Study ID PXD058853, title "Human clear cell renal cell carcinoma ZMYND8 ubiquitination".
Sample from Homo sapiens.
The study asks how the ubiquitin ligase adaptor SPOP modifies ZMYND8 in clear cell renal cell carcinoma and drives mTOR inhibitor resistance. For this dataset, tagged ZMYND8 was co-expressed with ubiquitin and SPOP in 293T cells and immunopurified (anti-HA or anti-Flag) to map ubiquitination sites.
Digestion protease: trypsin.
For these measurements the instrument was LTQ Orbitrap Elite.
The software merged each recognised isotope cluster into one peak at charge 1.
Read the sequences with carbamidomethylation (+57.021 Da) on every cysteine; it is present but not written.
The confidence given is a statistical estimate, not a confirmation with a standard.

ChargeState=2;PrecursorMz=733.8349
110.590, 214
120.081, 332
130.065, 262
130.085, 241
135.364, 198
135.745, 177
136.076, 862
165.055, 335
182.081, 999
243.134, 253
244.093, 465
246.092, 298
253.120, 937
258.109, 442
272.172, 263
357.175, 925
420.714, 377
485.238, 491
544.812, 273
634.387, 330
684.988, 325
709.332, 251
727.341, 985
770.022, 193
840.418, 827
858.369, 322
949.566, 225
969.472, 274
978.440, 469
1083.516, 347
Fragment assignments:
182.081 y(1)
253.120 y(2)
258.109 b(2)
357.175 b(3)
727.341 b(6)
840.418 b(7)
969.472 b(8)
1083.516 b(9)
709.332 b(6)-H2O
243.134 internal-LE
244.093 internal-EN
246.092 internal-NM
136.076 imm Y
Possible peptides:
#1 QEVPSWLENMAY (confidence 0.99)
Modified residues: none
Molecular formula: C66H95N15O21S
Theoretical neutral mass: 1465.6548 Da
Mass error: +0.3 ppm
Measured neutral mass: 1465.655 Da
Peptide ends: one end was not made by the enzyme
Order not shown by the fragments: Q1-E2, P4-W6